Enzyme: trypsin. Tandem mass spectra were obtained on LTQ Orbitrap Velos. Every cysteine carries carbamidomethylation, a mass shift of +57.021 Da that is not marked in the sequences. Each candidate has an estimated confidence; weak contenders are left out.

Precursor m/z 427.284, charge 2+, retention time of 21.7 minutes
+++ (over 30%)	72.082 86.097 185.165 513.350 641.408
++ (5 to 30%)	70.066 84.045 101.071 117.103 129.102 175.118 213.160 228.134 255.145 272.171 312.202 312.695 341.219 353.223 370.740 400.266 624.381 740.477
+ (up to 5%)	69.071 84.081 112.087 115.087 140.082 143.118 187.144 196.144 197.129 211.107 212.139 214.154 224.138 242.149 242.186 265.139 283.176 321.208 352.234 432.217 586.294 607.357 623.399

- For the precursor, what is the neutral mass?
  Result 852.553 Da; calc: (m/z − 1.00728) × 2.

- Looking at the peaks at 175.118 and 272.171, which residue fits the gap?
  The spacing comes out at 97.053. That corresponds to proline (P), residue mass 97.053.

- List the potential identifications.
  IVQLKPR
How sure: firm, 99%
Other contenders: -

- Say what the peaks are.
  70.066 is Imm-P; 72.082 is Imm-V; 84.045 is Imm-Q-NH3; 84.081 is Imm-K-NH3; 86.097 is Imm-L/I; 101.071 is Imm-Q; 112.087 is Imm-R-NH3; 175.118 is y1; 185.165 is a2; 213.160 is b2; 214.154 is int(QL-CO); 228.134 is int(VQ); 242.149 is int(QL); 242.186 is int(LK); 255.145 is y2-NH3; 272.171 is y2; 312.695 is y5-NH3 2+; 321.208 is y5 2+; 341.219 is b3; 370.740 is y6 2+; 400.266 is y3; 513.350 is y4; 624.381 is y5-NH3; 641.408 is y5; 740.477 is y6

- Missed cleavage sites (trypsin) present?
  No missed sites.

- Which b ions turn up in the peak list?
  b2 and b3.

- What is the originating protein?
  Desmoplakin (DSP, P15924), residues 445 to 451; it is shared, with other genes numbering 1.

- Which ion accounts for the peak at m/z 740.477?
  m/z 740.477 is y6: the last 6 residues (VQLKPR), charge 1+.